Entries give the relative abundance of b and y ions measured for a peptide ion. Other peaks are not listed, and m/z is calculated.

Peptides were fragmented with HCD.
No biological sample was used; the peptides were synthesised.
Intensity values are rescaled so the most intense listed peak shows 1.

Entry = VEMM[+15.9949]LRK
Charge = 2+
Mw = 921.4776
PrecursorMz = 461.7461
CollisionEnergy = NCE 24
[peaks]
147.113, 0.11 (y_1)
229.118, 0.89 (b_2)
303.214, 0.05 (y_2)
347.691, 0.84 (y_5++)
412.212, 0.68 (y_6++)
416.298, 0.11 (y_3)
563.333, 0.21 (y_4)
694.374, 1.00 (y_5)
776.379, 0.11 (b_6)
823.416, 0.32 (y_6)

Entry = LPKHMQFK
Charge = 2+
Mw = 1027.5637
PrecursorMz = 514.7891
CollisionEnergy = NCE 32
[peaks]
147.113, 0.12 (y_1)
211.144, 0.07 (b_2)
294.181, 0.09 (y_2)
339.239, 0.04 (b_3)
345.673, 0.06 (y_5++)
409.721, 0.14 (y_6++)
422.240, 0.06 (y_3)
441.736, 0.02 (b_7++)
458.247, 1.00 (y_7++)
553.280, 0.14 (y_4)
607.338, 0.01 (b_5)
690.339, 0.42 (y_5)
735.397, 0.04 (b_6)
818.434, 0.22 (y_6)
882.465, 0.05 (b_7)
915.487, 0.16 (y_7)

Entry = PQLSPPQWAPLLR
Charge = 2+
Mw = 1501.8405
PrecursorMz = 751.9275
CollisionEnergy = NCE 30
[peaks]
175.119, 0.06 (y_1)
226.119, 0.62 (b_2)
339.203, 0.27 (b_3)
426.235, 0.28 (b_4)
490.787, 0.05 (y_8++)
498.340, 0.14 (y_4)
523.287, 0.05 (b_5)
539.314, 0.67 (y_9++)
569.377, 0.06 (y_5)
582.830, 0.01 (y_10++)
755.456, 0.07 (y_6)
883.515, 0.01 (y_7)
980.568, 0.18 (y_8)
1005.515, 0.03 (b_9)
1077.620, 1.00 (y_9)
1164.652, 0.42 (y_10)
1277.736, 0.32 (y_11)
1405.795, 0.02 (y_12)

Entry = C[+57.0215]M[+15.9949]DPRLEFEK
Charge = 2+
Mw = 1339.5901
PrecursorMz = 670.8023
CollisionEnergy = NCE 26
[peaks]
147.113, 0.21 (y_1)
276.155, 0.09 (y_2)
308.073, 0.12 (b_2)
423.100, 0.68 (b_3)
423.224, 0.14 (y_3)
459.694, 0.03 (b_7++)
459.756, 0.38 (y_7++)
533.228, 0.03 (b_8++)
590.787, 0.02 (y_9++)
597.750, 0.12 (b_9++)
918.504, 1.00 (y_7)
1033.531, 0.07 (y_8)
1065.449, 0.14 (b_8)
1194.492, 0.28 (b_9)